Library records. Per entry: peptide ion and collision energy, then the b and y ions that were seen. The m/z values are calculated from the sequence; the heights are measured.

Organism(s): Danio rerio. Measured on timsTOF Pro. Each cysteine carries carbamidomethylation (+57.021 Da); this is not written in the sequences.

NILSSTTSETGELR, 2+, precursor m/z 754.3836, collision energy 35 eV
• 228.134 → 451 = b2+
• 288.203 → 313 = y2+
• 341.218 → 999 = b3+
• 417.246 → 34 = y3+
• 428.250 → 235 = b4+
• 474.267 → 252 = y4+
• 515.282 → 30 = b5+
• 575.315 → 441 = y5+
• 616.330 → 114 = b6+
• 704.357 → 74 = y6+
• 717.378 → 81 = b7+
• 791.389 → 609 = y7+
• 804.410 → 172 = b8+
• 892.437 → 151 = y8+
• 993.485 → 138 = y9+
• 1080.517 → 81 = y10+
• 1167.549 → 209 = y11+
• 1280.633 → 114 = y12+

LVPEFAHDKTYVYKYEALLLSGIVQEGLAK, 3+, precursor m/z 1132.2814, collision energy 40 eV
• 331.234 → 799 = y3+
• 388.255 → 463 = y4+
• 517.298 → 210 = y5+
• 645.357 → 452 = y6+
• 657.361 → 116 = b6+
• 744.425 → 242 = y7+
• 794.420 → 126 = b7+
• 846.443 → 95 = b14++
• 857.509 → 242 = y8+
• 909.446 → 200 = b8+
• 914.531 → 95 = y9+
• 916.530 → 421 = y17++
• 992.496 → 294 = b16++
• 998.062 → 137 = y18++
• 1001.563 → 95 = y10+
• 1028.015 → 526 = b17++
• 1037.542 → 999 = b9+
• 1047.596 → 116 = y19++
• 1084.557 → 263 = b18++
• 1114.647 → 105 = y11+
• 1129.128 → 221 = y20++
• 1138.589 → 326 = b10+
• 1141.099 → 294 = b19++
• 1197.641 → 95 = b20++
• 1241.157 → 95 = b21++
• 1326.210 → 126 = b23++
• 1340.815 → 200 = y13+

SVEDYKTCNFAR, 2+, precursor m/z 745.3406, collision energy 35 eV
• 246.156 → 129 = y2+
• 316.150 → 74 = b3+
• 393.224 → 411 = y3+
• 431.177 → 674 = b4+
• 507.267 → 257 = y4+
• 594.241 → 558 = b5+
• 667.298 → 411 = y5+
• 722.336 → 129 = b6+
• 768.346 → 999 = y6+
• 823.383 → 215 = b7+
• 896.441 → 515 = y7+
• 983.414 → 55 = b8+
• 1059.504 → 215 = y8+
• 1097.457 → 61 = b9+
• 1174.531 → 135 = y9+
• 1244.525 → 153 = b10+
• 1303.574 → 233 = y10+

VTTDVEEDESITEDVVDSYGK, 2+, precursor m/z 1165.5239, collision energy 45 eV
• 204.134 → 386 = y2+
• 367.198 → 736 = y3+
• 417.198 → 184 = b4+
• 454.230 → 272 = y4+
• 516.266 → 394 = b5+
• 569.257 → 999 = y5+
• 645.309 → 386 = b6+
• 668.325 → 403 = y6+
• 767.393 → 166 = y7+
• 774.352 → 473 = b7+
• 882.420 → 614 = y8+
• 889.379 → 315 = b8+
• 1011.463 → 79 = y9+
• 1018.421 → 96 = b9+
• 1105.453 → 193 = b10+
• 1112.511 → 394 = y10+
• 1218.537 → 368 = b11+
• 1225.595 → 96 = y11+
• 1312.627 → 175 = y12+
• 1556.696 → 88 = y14+
• 1662.723 → 210 = b15+

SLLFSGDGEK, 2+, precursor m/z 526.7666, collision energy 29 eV
• 201.123 → 94 = b2+
• 276.155 → 113 = y2+
• 314.207 → 178 = b3+
• 333.177 → 444 = y3+
• 448.204 → 66 = y4+
• 461.276 → 15 = b4+
• 505.225 → 256 = y5+
• 548.308 → 15 = b5+
• 592.257 → 397 = y6+
• 739.326 → 999 = y7+
• 852.410 → 330 = y8+

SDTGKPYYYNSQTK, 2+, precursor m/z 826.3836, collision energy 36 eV
• 203.066 → 132 = b2+
• 248.160 → 923 = y2+
• 304.114 → 113 = b3+
• 361.135 → 311 = b4+
• 376.219 → 349 = y3+
• 463.251 → 236 = y4+
• 489.230 → 999 = b5+
• 577.294 → 330 = y5+
• 586.283 → 217 = b6+
• 740.357 → 386 = y6+
• 749.346 → 189 = b7+
• 903.421 → 481 = y7+
• 912.410 → 320 = b8+
• 1066.484 → 85 = y8+
• 1163.537 → 443 = y9+
• 1189.516 → 85 = b10+